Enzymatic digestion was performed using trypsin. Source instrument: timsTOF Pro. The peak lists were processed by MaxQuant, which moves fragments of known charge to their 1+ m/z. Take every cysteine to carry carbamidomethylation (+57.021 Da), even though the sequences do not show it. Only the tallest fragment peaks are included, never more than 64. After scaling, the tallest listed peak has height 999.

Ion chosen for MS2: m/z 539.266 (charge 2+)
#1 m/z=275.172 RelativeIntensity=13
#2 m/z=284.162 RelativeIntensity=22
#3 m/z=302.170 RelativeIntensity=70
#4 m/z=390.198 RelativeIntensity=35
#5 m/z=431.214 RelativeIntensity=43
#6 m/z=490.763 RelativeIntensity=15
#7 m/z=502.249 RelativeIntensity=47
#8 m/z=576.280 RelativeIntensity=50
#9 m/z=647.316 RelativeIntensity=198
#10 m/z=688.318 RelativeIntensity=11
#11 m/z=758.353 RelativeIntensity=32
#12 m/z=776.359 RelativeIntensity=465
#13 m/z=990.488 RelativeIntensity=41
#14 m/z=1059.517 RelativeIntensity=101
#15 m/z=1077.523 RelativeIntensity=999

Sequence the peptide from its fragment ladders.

For the precursor at m/z 539.266 in charge state 2+, the neutral mass is 1076.517 Da.

From the C-terminus, the y series, with water plus one proton (19.018) as its origin:
y 275.172: +256.154 = a gap, perhaps K + Q
y 390.198: +115.026 = D
y 576.280: +186.082 = W
y 647.316: +71.036 = A
y 776.359: +129.043 = E
y 990.488: +214.129 = a gap, perhaps L/I + T
Remaining mass between the last y ion and MH+: 87.04 = S

The b ions, taken from the N-terminus, build up from a proton (1.007):
b 302.170: +301.163 = a gap of unknown composition
b 431.214: +129.044 = E
b 502.249: +71.035 = A

That gives S<214.129>EAWD<256.154>; these steps do not settle the rest.

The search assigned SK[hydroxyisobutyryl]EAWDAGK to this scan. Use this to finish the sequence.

K[hydroxyisobutyryl] accounts for the 214.129 gap (calc. 214.132).
AGK accounts for the 256.154 gap (calc. 256.154).
Its calculated mass is 1076.514 Da, and the precursor gives 1076.517.

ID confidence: good
What each peak is: 275.17 y3; 284.16 b2-H2O; 302.17 b2; 390.20 y4; 431.21 b3; 502.25 b4; 576.28 y5; 647.32 y6; 758.35 y7-H2O; 776.36 y7; 990.49 y8; 1077.52 precursor